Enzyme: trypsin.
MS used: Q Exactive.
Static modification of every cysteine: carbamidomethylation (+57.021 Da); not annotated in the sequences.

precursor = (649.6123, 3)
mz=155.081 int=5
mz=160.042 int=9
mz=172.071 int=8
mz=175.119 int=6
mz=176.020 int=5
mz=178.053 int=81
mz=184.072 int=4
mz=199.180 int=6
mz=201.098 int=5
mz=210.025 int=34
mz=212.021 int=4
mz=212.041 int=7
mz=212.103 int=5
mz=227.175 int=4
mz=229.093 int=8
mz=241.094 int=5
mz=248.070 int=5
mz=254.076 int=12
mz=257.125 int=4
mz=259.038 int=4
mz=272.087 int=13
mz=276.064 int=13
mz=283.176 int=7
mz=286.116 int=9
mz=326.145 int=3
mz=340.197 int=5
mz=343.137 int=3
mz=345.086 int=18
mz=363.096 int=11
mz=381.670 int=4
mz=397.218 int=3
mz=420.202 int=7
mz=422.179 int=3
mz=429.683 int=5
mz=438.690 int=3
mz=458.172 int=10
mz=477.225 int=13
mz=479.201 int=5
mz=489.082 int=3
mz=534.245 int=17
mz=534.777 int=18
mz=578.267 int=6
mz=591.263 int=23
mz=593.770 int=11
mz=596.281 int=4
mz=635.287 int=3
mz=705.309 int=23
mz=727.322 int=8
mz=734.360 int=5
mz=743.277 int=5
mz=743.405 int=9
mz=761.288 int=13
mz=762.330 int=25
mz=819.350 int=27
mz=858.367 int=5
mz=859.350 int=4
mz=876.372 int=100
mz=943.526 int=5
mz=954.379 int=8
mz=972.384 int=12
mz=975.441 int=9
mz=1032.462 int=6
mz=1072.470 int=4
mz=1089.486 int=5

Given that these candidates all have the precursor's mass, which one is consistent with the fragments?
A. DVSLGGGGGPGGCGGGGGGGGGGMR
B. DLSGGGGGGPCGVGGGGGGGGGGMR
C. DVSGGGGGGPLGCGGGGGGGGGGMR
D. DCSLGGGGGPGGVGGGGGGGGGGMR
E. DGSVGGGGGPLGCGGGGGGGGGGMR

D - DCSLGGGGGPGGVGGGGGGGGGGMR.

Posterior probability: 0.99
Fragment assignments:
m/z 175.119: y1
m/z 420.202: y4
m/z 477.225: y5
m/z 534.245: y6
m/z 591.263: y7
m/z 705.309: y9
m/z 762.330: y10
m/z 381.670: y10^2
m/z 819.350: y11
m/z 876.372: y12
m/z 438.690: y12^2
m/z 975.441: y13
m/z 1032.462: y14
m/z 1089.486: y15
m/z 593.770: y16^2
m/z 276.064: b2
m/z 363.096: b3
m/z 761.288: b9
m/z 972.384: b12
m/z 859.350: y12-17
m/z 345.086: b3-18
m/z 458.172: b4-18
m/z 743.277: b9-18
m/z 954.379: b12-18
m/z 248.070: a2
m/z 155.081: int GP
m/z 172.071: int GGG
m/z 212.103: int GGP
m/z 229.093: int GGGG